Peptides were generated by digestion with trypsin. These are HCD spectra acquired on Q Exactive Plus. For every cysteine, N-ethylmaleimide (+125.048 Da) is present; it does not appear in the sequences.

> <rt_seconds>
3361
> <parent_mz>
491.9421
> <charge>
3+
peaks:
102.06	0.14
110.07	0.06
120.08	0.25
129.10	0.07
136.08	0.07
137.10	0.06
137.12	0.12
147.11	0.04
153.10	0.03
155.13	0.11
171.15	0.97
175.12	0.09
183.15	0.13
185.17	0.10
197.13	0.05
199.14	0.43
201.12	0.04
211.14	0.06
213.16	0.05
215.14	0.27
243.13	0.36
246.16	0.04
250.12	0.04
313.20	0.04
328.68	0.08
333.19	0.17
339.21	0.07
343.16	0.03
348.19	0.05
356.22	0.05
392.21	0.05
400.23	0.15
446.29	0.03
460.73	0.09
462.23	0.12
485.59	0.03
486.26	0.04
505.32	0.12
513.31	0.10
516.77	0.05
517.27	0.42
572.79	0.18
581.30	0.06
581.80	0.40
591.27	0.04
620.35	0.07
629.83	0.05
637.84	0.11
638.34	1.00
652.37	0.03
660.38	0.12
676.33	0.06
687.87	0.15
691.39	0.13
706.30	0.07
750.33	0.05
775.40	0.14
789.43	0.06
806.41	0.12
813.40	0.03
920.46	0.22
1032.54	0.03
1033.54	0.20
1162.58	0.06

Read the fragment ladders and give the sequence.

Precursor (3+) at m/z 491.9421: neutral mass 1472.804 Da.

We read the y series from the C-terminus, starting from water plus a proton (19.018):
y1 155.13: +136.11 = K(+8.01)
y3 339.21: +184.08 = a gap that may be P + S (this step gives no order)
y4 505.32: +166.11 = R(+10.01)
y5 620.35: +115.03 = D
y6 691.39: +71.04 = A
y7 806.41: +115.02 = D
y8 920.46: +114.05 = N
y9 1033.54: +113.08 = L/I
y10 1162.58: +129.04 = E
Step from the final y ion to the whole peptide (MH+): 311.23 = an unread stretch

Partial sequence: [311.23 Da]ELNDADR[Label:13C(6)15N(4)][184.08 Da]K[Label:13C(6)15N(2)]. I and L are not distinguished.

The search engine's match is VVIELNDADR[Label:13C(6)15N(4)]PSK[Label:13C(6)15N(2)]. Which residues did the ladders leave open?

Gap 311.23 -> VVI (311.221)
Gap 184.08 -> PS (184.085)
Peptide mass: 1472.795 Da (calculated).

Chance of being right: 99%
Interpreted peaks: 102.06 = Imm-E, 137.12 = y1-H2O, 155.13 = y1, 171.15 = a2, 185.17 = int VI-CO, 199.14 = b2, 213.16 = int VI, 215.14 = int IE-CO, 243.13 = int IE, 339.21 = y3, 343.16 = int LND, 356.22 = int IEL, 460.73 = y8^2, 505.32 = y4, 517.27 = y9^2, 572.79 = y10-H2O^2, 581.80 = y10^2, 620.35 = y5, 629.83 = y11-NH3^2, 638.34 = y11^2, 687.87 = y12^2, 691.39 = y6, 806.41 = y7, 920.46 = y8, 1033.54 = y9, 1162.58 = y10